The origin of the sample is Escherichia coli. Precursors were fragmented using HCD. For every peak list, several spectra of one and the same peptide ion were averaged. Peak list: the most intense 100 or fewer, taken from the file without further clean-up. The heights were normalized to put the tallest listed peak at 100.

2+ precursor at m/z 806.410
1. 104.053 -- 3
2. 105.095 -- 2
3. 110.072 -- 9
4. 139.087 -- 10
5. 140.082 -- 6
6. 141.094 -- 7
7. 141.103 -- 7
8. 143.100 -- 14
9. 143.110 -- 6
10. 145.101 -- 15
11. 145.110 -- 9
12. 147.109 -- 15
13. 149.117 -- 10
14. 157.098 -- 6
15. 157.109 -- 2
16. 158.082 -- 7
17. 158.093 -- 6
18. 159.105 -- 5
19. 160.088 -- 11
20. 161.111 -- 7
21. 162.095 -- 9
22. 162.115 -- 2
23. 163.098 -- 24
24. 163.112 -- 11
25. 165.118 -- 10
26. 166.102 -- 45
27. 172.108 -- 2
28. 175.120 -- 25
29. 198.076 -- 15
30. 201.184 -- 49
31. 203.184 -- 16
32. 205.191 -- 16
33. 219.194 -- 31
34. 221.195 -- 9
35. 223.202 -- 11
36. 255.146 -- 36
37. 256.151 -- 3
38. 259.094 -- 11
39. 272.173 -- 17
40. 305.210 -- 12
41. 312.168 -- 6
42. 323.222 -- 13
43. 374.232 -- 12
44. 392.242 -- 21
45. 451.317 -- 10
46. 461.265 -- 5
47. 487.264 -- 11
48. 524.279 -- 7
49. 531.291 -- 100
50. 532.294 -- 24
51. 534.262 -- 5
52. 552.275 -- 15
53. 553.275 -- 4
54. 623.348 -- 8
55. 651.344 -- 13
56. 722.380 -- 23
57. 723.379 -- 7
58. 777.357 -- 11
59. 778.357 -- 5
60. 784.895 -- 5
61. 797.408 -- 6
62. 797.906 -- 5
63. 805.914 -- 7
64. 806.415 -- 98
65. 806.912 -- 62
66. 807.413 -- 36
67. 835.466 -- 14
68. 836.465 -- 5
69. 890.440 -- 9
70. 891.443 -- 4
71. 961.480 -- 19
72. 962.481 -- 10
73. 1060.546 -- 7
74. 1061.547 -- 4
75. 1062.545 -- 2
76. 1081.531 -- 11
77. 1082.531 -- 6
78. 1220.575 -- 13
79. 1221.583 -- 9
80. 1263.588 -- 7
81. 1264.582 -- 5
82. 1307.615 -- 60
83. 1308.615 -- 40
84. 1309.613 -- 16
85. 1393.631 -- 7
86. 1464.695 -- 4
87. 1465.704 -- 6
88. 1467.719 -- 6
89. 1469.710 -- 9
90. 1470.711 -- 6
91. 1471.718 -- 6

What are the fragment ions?
104.053 → M immonium
157.109 → y1-H2O
158.093 → y1-NH3
175.120 → y1
255.146 → y2-NH3
256.151 → y2-NH3 13C
272.173 → y2
305.210 → whole tag
392.242 → b1
524.279 → a2
531.291 → y5
532.294 → y5 13C
534.262 → b2-H2O
552.275 → b2
553.275 → b2 13C
623.348 → a3
651.344 → b3
722.380 → b4
723.379 → b4 13C
777.357 → y7
778.357 → y7 13C
797.408 → precursor-H2O++
797.906 → precursor-H2O++ 13C
806.415 → precursor++
806.912 → precursor++ 13C
807.413 → precursor++ 13C2
835.466 → b5
836.465 → b5 13C
890.440 → y8
891.443 → y8 13C
961.480 → y9
962.481 → y9 13C
1060.546 → y10
1061.547 → y10 13C
1062.545 → y10 13C2
1081.531 → b7
1082.531 → b7 13C
1220.575 → y11
1221.583 → y11 13C

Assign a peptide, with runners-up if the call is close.
(itraq8)-SC(cam)VAIMDGTTPR
Confidence: 0.99

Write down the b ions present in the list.
b1, b2, b3, b4, b5 and b7.

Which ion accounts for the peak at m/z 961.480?
The signal at m/z 961.480 is annotated y9: the last 9 residues (AIMDGTTPR), charge 1+.

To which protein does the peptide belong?
Chaperone protein DnaK (dnaK, P0A6Y8), residues 14 to 25.